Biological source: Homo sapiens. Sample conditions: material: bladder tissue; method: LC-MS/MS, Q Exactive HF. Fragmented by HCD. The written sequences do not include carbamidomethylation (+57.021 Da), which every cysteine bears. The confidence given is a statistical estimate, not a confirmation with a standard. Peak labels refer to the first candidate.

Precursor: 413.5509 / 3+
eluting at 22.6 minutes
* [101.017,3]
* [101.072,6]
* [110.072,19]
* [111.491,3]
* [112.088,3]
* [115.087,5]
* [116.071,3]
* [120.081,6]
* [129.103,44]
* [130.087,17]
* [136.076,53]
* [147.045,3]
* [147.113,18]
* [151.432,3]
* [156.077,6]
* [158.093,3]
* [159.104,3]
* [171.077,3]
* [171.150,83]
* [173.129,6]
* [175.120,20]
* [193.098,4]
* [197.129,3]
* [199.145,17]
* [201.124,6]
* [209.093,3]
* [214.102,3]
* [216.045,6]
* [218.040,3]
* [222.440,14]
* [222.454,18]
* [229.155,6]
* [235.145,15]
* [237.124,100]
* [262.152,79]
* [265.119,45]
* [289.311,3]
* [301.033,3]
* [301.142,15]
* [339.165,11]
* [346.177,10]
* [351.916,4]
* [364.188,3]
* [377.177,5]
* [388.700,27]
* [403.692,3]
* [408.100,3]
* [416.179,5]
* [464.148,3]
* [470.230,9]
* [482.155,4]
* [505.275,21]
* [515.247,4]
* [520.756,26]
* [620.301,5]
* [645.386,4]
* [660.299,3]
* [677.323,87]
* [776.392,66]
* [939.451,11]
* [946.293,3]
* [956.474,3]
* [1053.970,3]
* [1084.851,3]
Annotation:
175.120	y1 +R
262.152	y2 +S
377.177	y3 +D
505.275	y4 +K
620.301	y5 +D
677.323	y6 +G
339.165	y6^2+
776.392	y7 +V
388.700	y7^2+
939.451	y8 +Y
470.230	y8^2+
520.756	y9^2+ +T
199.145	b2 +VV
158.093	y1-NH3
660.299	y6-NH3
171.150	a2
173.129	int. VT-CO
201.124	int. VT
237.124	int. TY-CO
265.119	int. TY
346.177	int. VTY-H2O
364.188	int. VTY
416.179	int. GDKD
112.088	imm. R-NH3
136.076	imm. Y
ID: VVTYVGDKDSR
Confidence: 99%
Modifications: none | Chemical formula: C53H87N15O19 | Calculated monoisotopic mass: 1237.6303 Da | Explained intensity: 72% | Protein's organism: Homo sapiens | Order taken from the database: none